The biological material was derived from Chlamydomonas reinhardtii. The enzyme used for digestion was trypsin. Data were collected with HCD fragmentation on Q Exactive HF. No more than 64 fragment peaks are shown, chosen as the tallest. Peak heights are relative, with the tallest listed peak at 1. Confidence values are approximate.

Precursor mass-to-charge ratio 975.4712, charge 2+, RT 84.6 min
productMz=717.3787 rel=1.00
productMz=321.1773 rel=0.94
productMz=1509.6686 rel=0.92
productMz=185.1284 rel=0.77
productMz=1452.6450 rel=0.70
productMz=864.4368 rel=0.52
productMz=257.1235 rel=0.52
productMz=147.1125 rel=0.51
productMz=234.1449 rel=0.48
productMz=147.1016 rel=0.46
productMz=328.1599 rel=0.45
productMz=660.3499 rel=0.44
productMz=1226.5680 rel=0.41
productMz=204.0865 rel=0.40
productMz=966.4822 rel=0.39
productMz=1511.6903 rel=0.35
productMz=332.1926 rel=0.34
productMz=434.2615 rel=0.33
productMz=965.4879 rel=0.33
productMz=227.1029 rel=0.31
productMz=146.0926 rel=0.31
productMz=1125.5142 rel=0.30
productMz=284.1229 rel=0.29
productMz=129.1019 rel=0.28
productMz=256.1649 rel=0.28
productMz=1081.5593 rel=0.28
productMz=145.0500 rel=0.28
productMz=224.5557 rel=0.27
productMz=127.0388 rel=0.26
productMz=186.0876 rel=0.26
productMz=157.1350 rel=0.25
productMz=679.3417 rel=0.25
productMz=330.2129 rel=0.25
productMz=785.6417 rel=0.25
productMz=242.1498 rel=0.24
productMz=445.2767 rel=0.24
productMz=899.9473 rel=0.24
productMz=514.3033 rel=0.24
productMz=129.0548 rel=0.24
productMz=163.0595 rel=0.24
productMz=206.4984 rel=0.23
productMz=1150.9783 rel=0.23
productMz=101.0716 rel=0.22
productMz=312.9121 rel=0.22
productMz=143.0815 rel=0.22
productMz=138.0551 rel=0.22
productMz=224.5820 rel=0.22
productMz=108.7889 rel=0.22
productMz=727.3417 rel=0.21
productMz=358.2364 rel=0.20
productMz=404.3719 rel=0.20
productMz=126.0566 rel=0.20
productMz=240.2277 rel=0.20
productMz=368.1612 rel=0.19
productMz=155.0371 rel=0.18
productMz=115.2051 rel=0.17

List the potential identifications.
IAAGQGPETC[+57.0215]TFGPELSSK [99%]

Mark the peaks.
immonium Q	101.07
y1-H2O	129.10
int(AA)	143.08
y1	147.11
a2	157.14
b2	185.13
int(GQ)	186.09
int(PE)	227.10
y2	234.14
b3	256.16
int(AGQ)	257.12
int(GPE)	284.12
y3	321.18
int(AAGQ)	328.16
y4	434.26
y6	660.35
y7	717.38
y8	864.44
y9	965.49
y10	1125.51
y11	1226.57
y13	1452.65
y14	1509.67

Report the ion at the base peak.
The ion at m/z 717.3787 is y7, corresponding to the last 7 residues (GPELSSK), charge 1+.

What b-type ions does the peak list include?
b2 and b3.

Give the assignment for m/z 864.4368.
The identity of the m/z 864.4368 peak is y8: the last 8 residues (FGPELSSK), charge 1+.

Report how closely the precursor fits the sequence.
Since the calculated m/z is 975.4673, the error works out to +4.0 ppm.